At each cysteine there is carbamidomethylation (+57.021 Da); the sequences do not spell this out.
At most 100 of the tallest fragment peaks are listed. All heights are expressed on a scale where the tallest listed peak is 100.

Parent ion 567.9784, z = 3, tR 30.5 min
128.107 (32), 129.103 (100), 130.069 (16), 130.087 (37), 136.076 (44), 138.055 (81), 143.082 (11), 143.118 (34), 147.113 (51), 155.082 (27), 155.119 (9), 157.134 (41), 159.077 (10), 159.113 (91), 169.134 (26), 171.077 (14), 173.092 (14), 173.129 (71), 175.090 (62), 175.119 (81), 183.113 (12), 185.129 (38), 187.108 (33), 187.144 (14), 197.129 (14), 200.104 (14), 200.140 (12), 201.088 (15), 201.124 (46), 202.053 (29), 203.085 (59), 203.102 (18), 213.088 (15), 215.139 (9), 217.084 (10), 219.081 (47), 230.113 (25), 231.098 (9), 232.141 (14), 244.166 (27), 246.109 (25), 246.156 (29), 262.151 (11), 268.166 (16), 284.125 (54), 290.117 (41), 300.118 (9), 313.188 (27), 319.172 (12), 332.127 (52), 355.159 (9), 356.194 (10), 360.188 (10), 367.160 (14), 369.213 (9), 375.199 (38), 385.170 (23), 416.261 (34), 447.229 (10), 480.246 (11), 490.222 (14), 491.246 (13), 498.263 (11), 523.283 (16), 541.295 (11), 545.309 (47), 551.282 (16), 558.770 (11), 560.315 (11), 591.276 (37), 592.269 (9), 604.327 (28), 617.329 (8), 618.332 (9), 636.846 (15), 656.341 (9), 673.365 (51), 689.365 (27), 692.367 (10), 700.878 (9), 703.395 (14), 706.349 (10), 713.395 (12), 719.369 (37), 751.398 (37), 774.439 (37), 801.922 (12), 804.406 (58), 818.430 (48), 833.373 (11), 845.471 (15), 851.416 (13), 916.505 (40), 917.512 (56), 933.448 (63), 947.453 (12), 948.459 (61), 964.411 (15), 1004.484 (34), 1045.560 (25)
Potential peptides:
1. VTTQNLQVVKTDAER, probability 99%
Modified residues: none; Chemical formula: C71H124N22O26; Theoretical neutral mass: 1700.9057 Da; Mass error: +4.5 ppm; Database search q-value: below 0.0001; Observed mass: 1700.913 Da; Order taken from the database: N5-L6, A13-E14
Peak annotations: a2 (173.129); y1 (175.119); b2-H2O (183.113); b2 (201.124); internal QNL (356.194); y6^2+ (360.188); y3 (375.199); y4 (490.222); y9^2+ (523.283); y5 (591.276); y11^2+ (636.846); y12-NH3^2+ (692.367); y12^2+ (700.878); y6 (719.369); y13^2+ (751.398); y14^2+ (801.922); y7 (818.430); y8 (917.512); y9 (1045.560)
Likely interfering peptide: AM(ox)AAAVLGDATK (2+, m/z 567.80): y1 (147.113); b2 (219.081); b3 (290.117); y5 (491.246); y6 (604.327); y7 (703.395); y8 (774.439); y9 (845.471); y10 (916.505)

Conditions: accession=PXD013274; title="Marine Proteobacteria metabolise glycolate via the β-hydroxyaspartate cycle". organism=Paracoccus denitrificans PD1222. Experimental condition: strain: PD1222; material: cells; time: mid-exponential phase; extract: SDS lysate, tryptic peptides (SP3). Digest: trypsin. Spectra from Q Exactive.